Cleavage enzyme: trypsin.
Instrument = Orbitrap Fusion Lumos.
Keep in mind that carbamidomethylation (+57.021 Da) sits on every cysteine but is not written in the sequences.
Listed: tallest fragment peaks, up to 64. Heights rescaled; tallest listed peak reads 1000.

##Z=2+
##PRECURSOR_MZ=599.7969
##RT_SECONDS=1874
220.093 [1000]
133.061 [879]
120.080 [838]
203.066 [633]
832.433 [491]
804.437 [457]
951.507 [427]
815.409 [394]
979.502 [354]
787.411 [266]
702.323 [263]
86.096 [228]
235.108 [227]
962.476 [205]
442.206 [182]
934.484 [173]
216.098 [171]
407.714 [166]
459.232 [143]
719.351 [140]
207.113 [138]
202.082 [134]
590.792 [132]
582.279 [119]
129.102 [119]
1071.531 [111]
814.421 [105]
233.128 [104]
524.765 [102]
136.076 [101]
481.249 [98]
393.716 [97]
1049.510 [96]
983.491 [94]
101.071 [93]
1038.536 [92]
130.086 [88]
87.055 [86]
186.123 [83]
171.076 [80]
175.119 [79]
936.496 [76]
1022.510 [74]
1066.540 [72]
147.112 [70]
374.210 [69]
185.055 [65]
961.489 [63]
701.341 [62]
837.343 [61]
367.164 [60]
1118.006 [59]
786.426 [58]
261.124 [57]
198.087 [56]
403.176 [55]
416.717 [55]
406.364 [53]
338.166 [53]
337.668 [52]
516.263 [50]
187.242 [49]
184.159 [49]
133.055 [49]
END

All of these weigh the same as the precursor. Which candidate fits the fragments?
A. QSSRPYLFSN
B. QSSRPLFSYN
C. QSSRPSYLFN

A. The counts of b and y ions that match are 11 for A, 5 for B and 5 for C.

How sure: 99%
Fragment assignments: 133.061 = y1; 220.093 = y2; 367.164 = y3; 983.491 = y8; 216.098 = b2; 459.232 = b4; 719.351 = b6; 832.433 = b7; 416.717 = b7^2; 979.502 = b8; 1066.540 = b9; 202.082 = y2-H2O; 203.066 = y2-NH3; 198.087 = b2-H2O; 442.206 = b4-NH3; 701.341 = b6-H2O; 702.323 = b6-NH3; 814.421 = b7-H2O; 815.409 = b7-NH3; 407.714 = b7-H2O^2; 961.489 = b8-H2O; 962.476 = b8-NH3; 481.249 = b8-H2O^2; 1049.510 = b9-NH3; 524.765 = b9-H2O^2; 101.071 = a1; 804.437 = a7; 951.507 = a8; 1038.536 = a9; 590.792 = precursor-H2O^2; 207.113 = int FS-CO; 233.128 = int PY-CO; 235.108 = int FS; 261.124 = int PY; 374.210 = int PYL; 86.096 = L/I immonium; 87.055 = N immonium; 120.080 = F immonium; 136.076 = Y immonium